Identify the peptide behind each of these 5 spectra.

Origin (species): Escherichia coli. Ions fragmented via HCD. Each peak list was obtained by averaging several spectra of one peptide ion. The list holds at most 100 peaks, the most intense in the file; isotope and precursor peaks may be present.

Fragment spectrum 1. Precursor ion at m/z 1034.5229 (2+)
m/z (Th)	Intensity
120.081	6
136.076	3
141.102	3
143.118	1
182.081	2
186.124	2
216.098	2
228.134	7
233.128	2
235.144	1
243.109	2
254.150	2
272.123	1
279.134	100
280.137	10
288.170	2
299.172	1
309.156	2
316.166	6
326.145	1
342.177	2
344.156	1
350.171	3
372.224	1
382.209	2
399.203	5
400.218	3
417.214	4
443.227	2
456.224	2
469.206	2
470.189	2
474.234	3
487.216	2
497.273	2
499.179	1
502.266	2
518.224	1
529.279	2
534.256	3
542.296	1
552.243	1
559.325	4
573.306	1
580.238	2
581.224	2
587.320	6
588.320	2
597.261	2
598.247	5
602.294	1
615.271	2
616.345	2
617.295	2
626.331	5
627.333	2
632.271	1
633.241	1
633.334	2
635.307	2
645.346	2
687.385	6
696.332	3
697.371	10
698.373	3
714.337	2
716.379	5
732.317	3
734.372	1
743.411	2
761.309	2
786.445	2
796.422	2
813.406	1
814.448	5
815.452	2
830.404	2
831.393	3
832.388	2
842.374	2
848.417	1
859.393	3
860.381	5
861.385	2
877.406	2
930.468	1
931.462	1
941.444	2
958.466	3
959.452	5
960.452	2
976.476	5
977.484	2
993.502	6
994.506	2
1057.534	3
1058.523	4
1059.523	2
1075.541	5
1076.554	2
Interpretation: VQNTN[+0.9840]GVYVVPAFTGLGAPY
Confidence in the match: high, 98%
Other candidates: none close
Mods: deamidation on N5; Molecular formula: C96H142N22O29; Cleavages seen: 11 of 19; From protein: Glycerol kinase (glpK, P0A6F3)
Assigned peaks: y1 182.081; y2 279.134; y3 350.171; y10 993.502; b2 228.134; b3 342.177; b4 443.227; b6 615.271; b7 714.337; b8 877.406; b9 976.476; b10 1075.541; b6-18 597.261; b6-17 598.247; b7-18 696.332; b8-18 859.393; b8-17 860.381; b9-18 958.466; b9-17 959.452; b10-18 1057.534; b10-17 1058.523; internal NT 216.098; internal QN 243.109; internal N[+0.9840]GV 272.123; internal GLGA 299.172; internal PAF 316.166; internal QNT-18 326.145; internal QNT 344.156; internal PAFT 417.214; internal PAFTG 474.234; internal PAFTGL 587.320; immonium F 120.081; immonium Y 136.076; y2 isotope 280.137; internal PAFTGL isotope 588.320; b8-17 isotope 861.385; b9-17 isotope 960.452; b9 isotope 977.484; y10 isotope 994.506; b10-17 isotope 1059.523; b10 isotope 1076.554

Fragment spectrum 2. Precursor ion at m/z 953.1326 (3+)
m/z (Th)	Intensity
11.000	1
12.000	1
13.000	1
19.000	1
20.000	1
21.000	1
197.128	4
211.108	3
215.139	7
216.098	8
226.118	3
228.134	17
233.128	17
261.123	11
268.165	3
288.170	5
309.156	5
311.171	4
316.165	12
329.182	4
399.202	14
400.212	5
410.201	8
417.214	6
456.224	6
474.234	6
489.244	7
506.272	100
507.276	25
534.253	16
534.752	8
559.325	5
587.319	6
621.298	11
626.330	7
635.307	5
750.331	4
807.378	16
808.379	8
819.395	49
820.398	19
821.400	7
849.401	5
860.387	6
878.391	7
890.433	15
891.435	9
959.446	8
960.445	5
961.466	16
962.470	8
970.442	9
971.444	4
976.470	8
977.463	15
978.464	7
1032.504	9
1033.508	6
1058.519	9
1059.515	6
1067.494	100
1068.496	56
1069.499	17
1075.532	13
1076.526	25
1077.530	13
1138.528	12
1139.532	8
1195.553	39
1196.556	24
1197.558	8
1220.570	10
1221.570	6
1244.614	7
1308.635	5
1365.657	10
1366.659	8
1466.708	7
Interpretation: VQN[+0.9840]TN[+0.9840]GVYVVPAFTGLGAPYWDPYAR
Confidence in the match: high, 99%
Other candidates: none close
Mods: deamidation on N3 and deamidation on N5; Molecular formula: C134H189N31O39; Cleavages seen: 15 of 25; From protein: Glycerol kinase (glpK, P0A6F3)
Assigned peaks: y4 506.272; y5 621.298; y6 807.378; y7 970.442; y8 1067.494; y8(2+) 534.253; y9 1138.528; y10 1195.553; y11 1308.635; y12 1365.657; y13 1466.708; b2 228.134; b8 878.391; b9 977.463; b10 1076.526; b12 1244.614; y4-17 489.244; b2-17 211.108; b9-18 959.446; b10-18 1058.519; internal VP 197.128; internal GAP 226.118; internal PY-28 233.128; internal PY 261.123; internal VPA 268.165; internal PAF 316.165; internal TGLG 329.182; internal PAFT 417.214; internal PAFTG 474.234; internal PAFTGL 587.319; y4 isotope 507.276; y8(2+) isotope 534.752; y6 isotope 808.379; b9-18 isotope 960.445; y7 isotope 971.444; b9 isotope 978.464; b10-18 isotope 1059.515; y8 isotope 1068.496; y8 2nd isotope 1069.499; b10 isotope 1077.530; y9 isotope 1139.532; y10 isotope 1196.556; y10 2nd isotope 1197.558; y12 isotope 1366.659

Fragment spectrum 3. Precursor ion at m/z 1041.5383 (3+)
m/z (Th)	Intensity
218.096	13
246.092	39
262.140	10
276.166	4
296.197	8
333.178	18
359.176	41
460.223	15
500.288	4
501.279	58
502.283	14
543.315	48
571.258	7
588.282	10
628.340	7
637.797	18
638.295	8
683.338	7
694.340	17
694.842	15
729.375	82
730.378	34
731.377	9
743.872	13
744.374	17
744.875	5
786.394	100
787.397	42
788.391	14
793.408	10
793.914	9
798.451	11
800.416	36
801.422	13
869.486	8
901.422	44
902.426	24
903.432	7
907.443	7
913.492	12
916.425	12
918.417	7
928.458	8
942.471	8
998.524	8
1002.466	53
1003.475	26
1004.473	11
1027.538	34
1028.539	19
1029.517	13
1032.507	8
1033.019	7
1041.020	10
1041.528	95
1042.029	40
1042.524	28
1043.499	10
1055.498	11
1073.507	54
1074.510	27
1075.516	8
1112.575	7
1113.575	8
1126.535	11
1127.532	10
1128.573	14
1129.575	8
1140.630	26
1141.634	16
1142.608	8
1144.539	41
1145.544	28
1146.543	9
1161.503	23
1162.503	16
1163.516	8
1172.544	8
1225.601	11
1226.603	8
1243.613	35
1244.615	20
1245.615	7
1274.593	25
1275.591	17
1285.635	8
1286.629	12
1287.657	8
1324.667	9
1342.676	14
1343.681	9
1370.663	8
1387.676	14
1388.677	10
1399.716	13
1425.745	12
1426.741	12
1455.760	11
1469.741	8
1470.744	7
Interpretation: VTLWQGLADQSNLN[+0.9840]GVDAVINLAGEPIADK
Confidence in the match: fairly high, 95%
Other candidates: none close
Mods: deamidation on N14; Molecular formula: C137H220N36O47; Cleavages seen: 14 of 29; From protein: Epimerase family protein YfcH (yfcH, P77775)
Assigned peaks: y2 262.140; y3 333.178; y5 543.315; y7 729.375; y8 800.416; y9 913.492; y10 1027.538; y11 1140.630; y14 1425.745; b4 500.288; b5 628.340; b7 798.451; b8 869.486; b10 1112.575; b3-18 296.197; precursor(3+) 1041.528; y7 isotope 730.378; y7 2nd isotope 731.377; y8 isotope 801.422; y10 isotope 1028.539; b10 isotope 1113.575; y11 isotope 1141.634; y14 isotope 1426.741

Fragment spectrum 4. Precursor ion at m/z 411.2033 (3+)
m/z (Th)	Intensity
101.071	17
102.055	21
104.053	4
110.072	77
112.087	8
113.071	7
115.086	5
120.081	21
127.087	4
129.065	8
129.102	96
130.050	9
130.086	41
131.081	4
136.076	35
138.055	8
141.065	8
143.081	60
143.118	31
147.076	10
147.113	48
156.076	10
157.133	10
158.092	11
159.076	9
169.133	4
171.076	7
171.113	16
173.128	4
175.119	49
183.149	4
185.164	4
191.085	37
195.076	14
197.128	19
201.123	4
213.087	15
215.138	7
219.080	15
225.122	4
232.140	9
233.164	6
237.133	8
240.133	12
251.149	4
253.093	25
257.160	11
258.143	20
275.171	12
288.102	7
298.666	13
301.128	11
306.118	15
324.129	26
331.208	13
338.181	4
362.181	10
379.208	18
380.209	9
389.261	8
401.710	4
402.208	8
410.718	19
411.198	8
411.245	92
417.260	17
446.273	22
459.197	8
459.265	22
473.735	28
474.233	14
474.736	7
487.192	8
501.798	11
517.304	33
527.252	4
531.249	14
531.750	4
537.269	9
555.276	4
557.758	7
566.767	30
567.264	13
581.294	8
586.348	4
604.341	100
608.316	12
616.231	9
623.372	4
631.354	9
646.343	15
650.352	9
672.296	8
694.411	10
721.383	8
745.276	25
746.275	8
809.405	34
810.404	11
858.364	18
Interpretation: VADHYEELQK
Confidence in the match: high, 99%
Other candidates: none close
Mods: none; Molecular formula: C54H82N14O19; Cleavages seen: 7 of 9; From protein: Alkyl hydroperoxide reductase C (ahpC, P0AE08)
Assigned peaks: y1 147.113; y2 275.171; y5 646.343; y6 809.405; y7(2+) 473.735; y8(2+) 531.249; y9(2+) 566.767; b2 171.113; y1-18 129.102; y1-17 130.086; y2-18 257.160; y9-18(2+) 557.758; a2 143.118; a3 258.143; precursor(3+) 411.198; internal ADH 324.129; internal ADHY 487.192; immonium Q 101.071; immonium E 102.055; immonium H 110.072; immonium Y 136.076; y7(2+) isotope 474.233; y7(2+) 2nd isotope 474.736; y8(2+) isotope 531.750; y9(2+) isotope 567.264; y6 isotope 810.404

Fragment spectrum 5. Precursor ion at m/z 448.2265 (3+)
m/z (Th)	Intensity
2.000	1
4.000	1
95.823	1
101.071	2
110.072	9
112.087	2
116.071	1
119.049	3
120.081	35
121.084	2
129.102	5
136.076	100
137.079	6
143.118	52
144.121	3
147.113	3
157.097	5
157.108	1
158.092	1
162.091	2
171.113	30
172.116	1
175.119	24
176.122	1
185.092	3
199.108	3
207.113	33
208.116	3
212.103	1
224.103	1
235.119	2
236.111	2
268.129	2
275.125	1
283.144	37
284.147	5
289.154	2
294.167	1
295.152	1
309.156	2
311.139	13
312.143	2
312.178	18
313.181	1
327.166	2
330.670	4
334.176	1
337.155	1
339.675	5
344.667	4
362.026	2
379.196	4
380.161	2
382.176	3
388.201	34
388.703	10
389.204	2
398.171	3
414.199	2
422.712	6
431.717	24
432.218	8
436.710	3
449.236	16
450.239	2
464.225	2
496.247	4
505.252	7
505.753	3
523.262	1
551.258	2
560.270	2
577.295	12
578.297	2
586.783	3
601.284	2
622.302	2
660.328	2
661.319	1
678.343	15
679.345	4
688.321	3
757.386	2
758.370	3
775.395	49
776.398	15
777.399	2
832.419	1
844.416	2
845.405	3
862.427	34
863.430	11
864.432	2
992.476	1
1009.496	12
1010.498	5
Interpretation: VAYFSPTQHHR
Confidence in the match: high, 99%
Other candidates: none close
Mods: none; Molecular formula: C61H87N19O16; Cleavages seen: 9 of 10
Assigned peaks: y1 175.119; y2 312.178; y4 577.295; y4(2+) 289.154; y5 678.343; y5(2+) 339.675; y6 775.395; y6(2+) 388.201; y7 862.427; y7(2+) 431.717; y8 1009.496; y8(2+) 505.252; y9(2+) 586.783; y10(2+) 622.302; b2 171.113; b3 334.176; y1-18 157.108; y1-17 158.092; y2-18 294.167; y2-17 295.152; y4-17 560.270; y5-18 660.328; y5-17 661.319; y5-18(2+) 330.670; y6-18 757.386; y6-17 758.370; y6-18(2+) 379.196; y7-18 844.416; y7-17 845.405; y7-18(2+) 422.712; y8-17 992.476; y8-18(2+) 496.247; a2 143.118; internal SP-28 157.097; internal SP 185.092; internal PT 199.108; internal HH 275.125; internal YF-28 283.144; internal PTQ-18 309.156; internal YF 311.139; internal PTQ 327.166; internal YFS-18 380.161; internal AYF 382.176; internal YFS 398.171; internal SPTQ 414.199; internal PTQH 464.225; internal PTQHH 601.284; immonium Q 101.071; immonium H 110.072; immonium R-17 112.087; immonium F 120.081; immonium Y 136.076; immonium F isotope 121.084; immonium Y isotope 137.079; a2 isotope 144.121; b2 isotope 172.116; y1 isotope 176.122; internal YF-28 isotope 284.147; internal YF isotope 312.143; y2 isotope 313.181; y6(2+) isotope 388.703; y6(2+) 2nd isotope 389.204; y7(2+) isotope 432.218; y8(2+) isotope 505.753; y4 isotope 578.297; y5 isotope 679.345; y6 isotope 776.398; y6 2nd isotope 777.399; y7 isotope 863.430; y7 2nd isotope 864.432; y8 isotope 1010.498